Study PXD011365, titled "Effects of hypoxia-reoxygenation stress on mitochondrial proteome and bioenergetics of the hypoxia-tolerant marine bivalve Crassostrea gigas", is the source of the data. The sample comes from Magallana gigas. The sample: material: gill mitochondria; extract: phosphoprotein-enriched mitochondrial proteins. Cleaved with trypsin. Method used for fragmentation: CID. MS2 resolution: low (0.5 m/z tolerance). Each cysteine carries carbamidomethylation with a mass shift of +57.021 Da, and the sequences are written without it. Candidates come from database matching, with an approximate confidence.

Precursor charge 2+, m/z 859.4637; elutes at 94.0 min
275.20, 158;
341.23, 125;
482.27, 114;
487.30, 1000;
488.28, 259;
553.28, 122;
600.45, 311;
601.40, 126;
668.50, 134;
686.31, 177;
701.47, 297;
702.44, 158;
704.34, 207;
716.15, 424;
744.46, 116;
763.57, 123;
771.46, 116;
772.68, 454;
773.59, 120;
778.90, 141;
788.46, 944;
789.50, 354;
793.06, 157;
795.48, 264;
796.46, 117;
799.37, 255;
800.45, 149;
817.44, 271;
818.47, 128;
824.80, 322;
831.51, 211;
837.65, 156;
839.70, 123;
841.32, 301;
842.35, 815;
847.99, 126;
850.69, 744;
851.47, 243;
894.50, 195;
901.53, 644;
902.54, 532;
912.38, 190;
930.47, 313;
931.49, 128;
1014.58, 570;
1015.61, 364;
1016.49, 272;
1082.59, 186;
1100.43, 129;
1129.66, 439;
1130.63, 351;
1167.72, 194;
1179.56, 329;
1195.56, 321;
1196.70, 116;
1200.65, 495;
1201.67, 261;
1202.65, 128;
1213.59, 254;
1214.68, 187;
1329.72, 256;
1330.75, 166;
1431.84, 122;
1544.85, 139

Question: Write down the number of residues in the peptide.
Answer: The peptide is 16 residues long.

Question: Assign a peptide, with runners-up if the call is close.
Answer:
1. SSLTEADILSTLPDKK, probability 99%

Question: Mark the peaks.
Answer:
275.20 y2
487.30 y4
600.45 y5
701.47 y6
788.46 y7
901.53 y8
1014.58 y9
1129.66 y10
1200.65 y11
1329.72 y12
716.15 y13²⁺
772.68 y14²⁺
704.34 b7
817.44 b8
930.47 b9
771.46 y7-NH3
763.57 y14-H2O²⁺
686.31 b7-H2O
799.37 b8-H2O
912.38 b9-H2O
1213.59 b12-H2O
850.69 p-H2O²⁺
488.28 y4 M+1
601.40 y5 M+1
702.44 y6 M+1
789.50 y7 M+1
800.45 b8-H2O M+1
818.47 b8 M+1
931.49 b9 M+1
1015.61 y9 M+1
1130.63 y10 M+1
1201.67 y11 M+1
1214.68 b12-H2O M+1
1330.75 y12 M+1

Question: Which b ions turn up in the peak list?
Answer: b7, b8 and b9.